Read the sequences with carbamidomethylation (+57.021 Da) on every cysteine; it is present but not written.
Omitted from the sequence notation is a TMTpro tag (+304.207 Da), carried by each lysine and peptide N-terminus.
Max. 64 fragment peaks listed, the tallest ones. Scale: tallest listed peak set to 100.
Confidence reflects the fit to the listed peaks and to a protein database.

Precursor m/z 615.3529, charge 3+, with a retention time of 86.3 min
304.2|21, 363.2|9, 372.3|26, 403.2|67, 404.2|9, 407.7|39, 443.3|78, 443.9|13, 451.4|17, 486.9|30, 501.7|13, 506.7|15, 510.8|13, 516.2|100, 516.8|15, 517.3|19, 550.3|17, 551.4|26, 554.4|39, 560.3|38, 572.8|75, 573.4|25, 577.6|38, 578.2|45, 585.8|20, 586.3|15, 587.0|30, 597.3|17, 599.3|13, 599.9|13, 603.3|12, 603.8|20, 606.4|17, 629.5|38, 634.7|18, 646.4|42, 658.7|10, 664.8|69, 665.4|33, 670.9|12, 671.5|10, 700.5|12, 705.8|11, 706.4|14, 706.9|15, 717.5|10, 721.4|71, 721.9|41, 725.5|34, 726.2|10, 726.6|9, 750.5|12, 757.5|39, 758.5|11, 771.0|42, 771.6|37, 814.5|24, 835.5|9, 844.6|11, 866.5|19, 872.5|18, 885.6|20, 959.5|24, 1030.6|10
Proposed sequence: LLDPAASDGALLVER 99%
Elemental formula: C75[13C]7H139N19[15N]2O26 | Matched intensity: 47% | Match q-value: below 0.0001 | Neutral mass: 1843.037 Da
Fragment annotation:
304.2	y2
403.2	y3
404.2	y3+i
486.9	b7²⁺
516.2	y4 or y10²⁺
551.4	y11²⁺
572.8	b9²⁺
629.5	y5
646.4	b3
664.8	b11²⁺
700.5	y6
721.4	b12²⁺
725.5	b4-H2O
757.5	y7
758.5	y7+i
771.0	b13²⁺
814.5	b5
835.5	b14²⁺
872.5	y8
885.6	b6
959.5	y9
1030.6	y10

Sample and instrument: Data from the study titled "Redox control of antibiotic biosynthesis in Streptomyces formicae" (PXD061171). The sample material stems from Streptomyces formicae. The sample: material: whole-cell biomass; medium: SFM agar; time: 5 days growth. Protease for the digest: trypsin. Measured on Orbitrap Eclipse (CID). Expect fragment mass errors of up to 0.5 m/z.